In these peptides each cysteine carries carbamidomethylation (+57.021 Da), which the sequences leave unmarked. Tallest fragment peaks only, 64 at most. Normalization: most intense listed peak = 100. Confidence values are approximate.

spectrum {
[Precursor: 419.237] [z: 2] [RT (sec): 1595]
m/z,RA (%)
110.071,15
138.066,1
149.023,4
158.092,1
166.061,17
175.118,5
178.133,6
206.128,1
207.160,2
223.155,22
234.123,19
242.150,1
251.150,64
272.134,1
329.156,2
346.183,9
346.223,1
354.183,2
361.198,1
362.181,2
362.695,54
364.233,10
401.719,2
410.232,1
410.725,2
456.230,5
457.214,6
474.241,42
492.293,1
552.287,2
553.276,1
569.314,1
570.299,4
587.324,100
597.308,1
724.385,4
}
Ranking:
#1 LHIQGNR (prob. 99%)
Modified residues: none | Formula: C35H60N14O10 | Calculated mass: 836.4617 Da | Matched intensity: 85% | Bonds covered: 5 of 6 | Protein match: Ras suppressor protein 1 (RSU1, Q15404) | Residues: 185-191
Annotated peaks: 110.071 immonium H, 158.092 y1-17, 175.118 y1, 223.155 a2, 242.150 int(IQ), 251.150 b2, 272.134 y2-17, 329.156 y3-17, 346.183 y3, 346.223 b3-18, 354.183 y6-17^2, 362.695 y6^2, 364.233 b3, 410.232 prec-18^2, 410.725 prec-17^2, 456.230 y4-18, 457.214 y4-17, 474.241 y4, 492.293 b4, 570.299 y5-17, 587.324 y5, 724.385 y6

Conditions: Sample origin: Homo sapiens. Ions fragmented via HCD.